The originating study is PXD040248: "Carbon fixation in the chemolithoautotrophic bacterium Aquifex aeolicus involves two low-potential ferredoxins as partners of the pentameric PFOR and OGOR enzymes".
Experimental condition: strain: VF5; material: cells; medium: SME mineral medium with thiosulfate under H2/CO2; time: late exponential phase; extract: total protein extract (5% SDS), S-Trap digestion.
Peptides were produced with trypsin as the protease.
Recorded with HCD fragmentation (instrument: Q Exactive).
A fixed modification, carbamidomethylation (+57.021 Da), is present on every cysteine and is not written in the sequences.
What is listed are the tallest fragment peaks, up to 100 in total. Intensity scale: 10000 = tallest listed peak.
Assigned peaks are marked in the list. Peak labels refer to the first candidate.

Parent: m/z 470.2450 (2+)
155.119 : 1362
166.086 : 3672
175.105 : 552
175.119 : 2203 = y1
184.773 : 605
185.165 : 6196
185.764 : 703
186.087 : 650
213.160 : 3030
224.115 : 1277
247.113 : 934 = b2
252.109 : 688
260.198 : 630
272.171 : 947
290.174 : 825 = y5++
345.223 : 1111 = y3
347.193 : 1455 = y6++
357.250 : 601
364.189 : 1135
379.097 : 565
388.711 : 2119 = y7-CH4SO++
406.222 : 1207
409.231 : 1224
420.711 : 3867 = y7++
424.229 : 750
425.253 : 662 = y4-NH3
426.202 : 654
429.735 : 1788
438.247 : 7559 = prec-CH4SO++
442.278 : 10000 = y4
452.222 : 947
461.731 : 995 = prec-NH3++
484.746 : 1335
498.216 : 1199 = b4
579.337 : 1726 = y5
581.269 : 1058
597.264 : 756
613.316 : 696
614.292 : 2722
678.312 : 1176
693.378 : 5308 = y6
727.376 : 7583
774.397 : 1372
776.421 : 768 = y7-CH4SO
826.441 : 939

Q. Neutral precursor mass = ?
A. From (m/z − 1.00728) × 2 we get 938.475 Da.

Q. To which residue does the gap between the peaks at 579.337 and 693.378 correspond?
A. The interval measures 114.041 and matches asparagine (N), residue mass 114.043.

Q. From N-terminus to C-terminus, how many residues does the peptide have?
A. Its length is 8 residues.

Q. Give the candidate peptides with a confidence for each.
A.
1. VM(ox)NHPGLR (0.99)

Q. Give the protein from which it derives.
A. DUF2267 domain-containing protein (aq_888, O67038), residues 92 to 99.

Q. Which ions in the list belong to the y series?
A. y1, y3, y4, y5, y6 and y7.

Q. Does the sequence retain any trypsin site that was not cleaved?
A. None present.